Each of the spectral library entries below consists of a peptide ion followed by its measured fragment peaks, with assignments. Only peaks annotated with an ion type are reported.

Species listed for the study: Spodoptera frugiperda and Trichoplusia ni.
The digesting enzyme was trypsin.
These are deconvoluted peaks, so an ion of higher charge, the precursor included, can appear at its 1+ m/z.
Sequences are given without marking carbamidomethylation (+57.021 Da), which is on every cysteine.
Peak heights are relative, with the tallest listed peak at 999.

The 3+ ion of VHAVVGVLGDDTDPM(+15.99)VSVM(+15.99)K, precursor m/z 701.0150
mz[129.103] = 31 y1-H2O
mz[171.113] = 32 int. AV
mz[237.135] = 185 b2
mz[245.097] = 56 int. PM(+15.99)
mz[288.086] = 42 int. GDD
mz[294.151] = 146 y2
mz[308.171] = 251 b3
mz[344.162] = 31 int. PM(+15.99)V
mz[379.244] = 47 b8-H2O++
mz[401.167] = 40 int. LGDD
mz[407.240] = 177 b4
mz[416.254] = 34 y4-CH4SO
mz[480.250] = 249 y4
mz[506.314] = 123 b5
mz[563.330] = 393 b6
mz[579.318] = 57 y5
mz[634.409] = 44 a7
mz[662.399] = 741 b7
mz[759.409] = 392 y7-CH4SO
mz[775.492] = 107 b8
mz[823.410] = 999 y7
mz[874.436] = 86 y8-CH4SO
mz[938.435] = 106 y8
mz[975.479] = 53 y9-CH4SO
mz[1262.552] = 61 y12-CH4SO
ID confidence: 0.99

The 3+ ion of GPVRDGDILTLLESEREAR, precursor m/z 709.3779
mz[175.120] = 16 y1
mz[246.157] = 39 y2
mz[266.154] = 15 y4++
mz[697.329] = 35 b7
mz[730.344] = 16 y6-NH3
mz[747.378] = 17 y6
mz[810.415] = 21 b8
mz[858.938] = 12 y15++
mz[923.496] = 12 b9
mz[972.477] = 25 y8-NH3
mz[1006.535] = 10 b10-H2O
mz[1429.805] = 41 y12
mz[1601.853] = 29 y14
mz[1880.974] = 80 b17
mz[1952.008] = 16 b18
mz[2126.118] = 999 parent
ID confidence: 0.99

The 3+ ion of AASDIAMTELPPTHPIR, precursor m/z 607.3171
mz[143.082] = 64 b2
mz[175.119] = 10 y1
mz[203.085] = 11 int. AM
mz[211.144] = 11 int. LP
mz[230.114] = 14 b3
mz[231.098] = 30 int. TE
mz[274.103] = 15 int. ASD
mz[300.156] = 14 int. DIA
mz[304.132] = 12 int. AMT
mz[316.151] = 30 int. SDI
mz[327.131] = 27 b4-H2O
mz[344.128] = 23 int. MTE-H2O
mz[344.181] = 19 int. TEL
mz[345.141] = 67 b4
mz[362.138] = 29 int. MTE
mz[385.256] = 46 y3
mz[387.187] = 39 int. ASDI
mz[430.230] = 27 a5
mz[440.215] = 11 b5-H2O
mz[458.226] = 24 b5
mz[522.316] = 20 y4
mz[529.263] = 12 b6
mz[623.367] = 13 y5
mz[720.417] = 170 y6
mz[800.448] = 19 y7-NH3
mz[817.469] = 999 y7
mz[930.553] = 105 y8
mz[1059.597] = 64 y9
mz[1160.645] = 117 y10
mz[1291.684] = 53 y11
mz[1362.722] = 36 y12
mz[1677.867] = 13 y15
ID confidence: 0.99

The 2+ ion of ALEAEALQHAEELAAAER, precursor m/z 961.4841
mz[157.134] = 57 a2
mz[175.119] = 54 y1
mz[185.129] = 87 b2
mz[201.087] = 37 int. EA
mz[272.124] = 41 int. AEA
mz[314.171] = 96 b3
mz[375.200] = 30 y3
mz[385.208] = 83 b4
mz[401.166] = 30 int. EAEA
mz[446.236] = 52 y4
mz[486.256] = 27 a5
mz[514.251] = 81 b5
mz[517.273] = 60 y5
mz[548.773] = 47 y10++
mz[585.288] = 155 b6
mz[630.360] = 61 y6
mz[698.373] = 54 b7
mz[759.398] = 85 y7
mz[860.423] = 25 y16-H2O++
mz[888.442] = 151 y8
mz[952.482] = 46 parent-H2O++
mz[959.480] = 358 y9
mz[963.490] = 64 b9
mz[1034.526] = 44 b10
mz[1096.539] = 578 y10
mz[1163.574] = 26 b11
mz[1206.584] = 88 y11-H2O
mz[1207.573] = 108 y11-NH3
mz[1224.597] = 412 y11
mz[1292.611] = 47 b12
mz[1337.680] = 287 y12
mz[1408.722] = 271 y13
mz[1476.726] = 27 b14
mz[1537.757] = 137 y14
mz[1608.800] = 165 y15
mz[1737.840] = 126 y16
mz[1921.965] = 999 parent
ID confidence: 0.99

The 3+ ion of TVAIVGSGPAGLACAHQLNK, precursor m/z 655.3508
mz[157.134] = 159 int. AI-CO
mz[173.129] = 835 a2
mz[185.128] = 169 int. AI
mz[201.124] = 695 b2
mz[261.156] = 128 y2
mz[272.161] = 874 b3
mz[357.251] = 113 a4
mz[385.242] = 183 b4
mz[639.358] = 102 y5
mz[710.391] = 102 y6
mz[870.429] = 385 y7
mz[941.460] = 722 y8
mz[1054.546] = 203 y9
mz[1111.578] = 602 y10
mz[1182.604] = 187 y11
mz[1279.664] = 653 y12
mz[1336.679] = 639 y13
mz[1423.713] = 296 y14
mz[1462.729] = 100 b16
mz[1480.736] = 999 y15
mz[1579.807] = 657 y16
ID confidence: 0.99